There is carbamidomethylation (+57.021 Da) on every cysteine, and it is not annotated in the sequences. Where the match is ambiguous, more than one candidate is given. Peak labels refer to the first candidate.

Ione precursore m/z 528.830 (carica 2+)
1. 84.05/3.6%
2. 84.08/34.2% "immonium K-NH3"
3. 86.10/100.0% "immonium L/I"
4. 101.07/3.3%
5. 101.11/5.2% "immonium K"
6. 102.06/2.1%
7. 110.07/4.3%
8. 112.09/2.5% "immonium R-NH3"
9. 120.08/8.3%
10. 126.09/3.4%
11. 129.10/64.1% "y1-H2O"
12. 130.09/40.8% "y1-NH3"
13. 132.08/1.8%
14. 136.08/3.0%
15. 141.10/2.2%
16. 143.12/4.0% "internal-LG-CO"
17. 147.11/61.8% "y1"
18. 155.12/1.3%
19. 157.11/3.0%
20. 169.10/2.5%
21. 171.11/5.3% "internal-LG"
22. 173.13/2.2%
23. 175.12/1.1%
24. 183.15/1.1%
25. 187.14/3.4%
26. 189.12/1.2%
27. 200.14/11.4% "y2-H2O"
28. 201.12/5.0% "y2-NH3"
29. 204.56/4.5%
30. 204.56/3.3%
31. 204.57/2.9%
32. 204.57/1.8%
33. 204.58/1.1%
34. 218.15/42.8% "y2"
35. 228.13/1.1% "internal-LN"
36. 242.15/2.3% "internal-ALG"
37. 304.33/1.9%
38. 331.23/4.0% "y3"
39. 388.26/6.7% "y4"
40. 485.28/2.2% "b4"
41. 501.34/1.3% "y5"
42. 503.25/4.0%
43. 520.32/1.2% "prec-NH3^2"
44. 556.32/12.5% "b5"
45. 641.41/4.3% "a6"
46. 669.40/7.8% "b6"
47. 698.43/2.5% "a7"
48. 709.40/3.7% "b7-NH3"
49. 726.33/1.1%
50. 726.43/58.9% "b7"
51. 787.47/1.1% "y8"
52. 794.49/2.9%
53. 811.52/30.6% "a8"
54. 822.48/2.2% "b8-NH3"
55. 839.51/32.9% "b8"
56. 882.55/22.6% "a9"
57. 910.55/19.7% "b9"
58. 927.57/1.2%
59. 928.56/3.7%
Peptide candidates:
- RLNTALGLAK (confident)
Modifications: none | Monoisotopic mass: 1055.6451 Da | Backbone bonds with an ion: 7 of 9 | Observed mass: 1055.645 Da | Order not fixed by the main ion series: R1-L2, N3-T4

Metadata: Enzyme used for proteolysis: trypsin. Instrument = Q Exactive.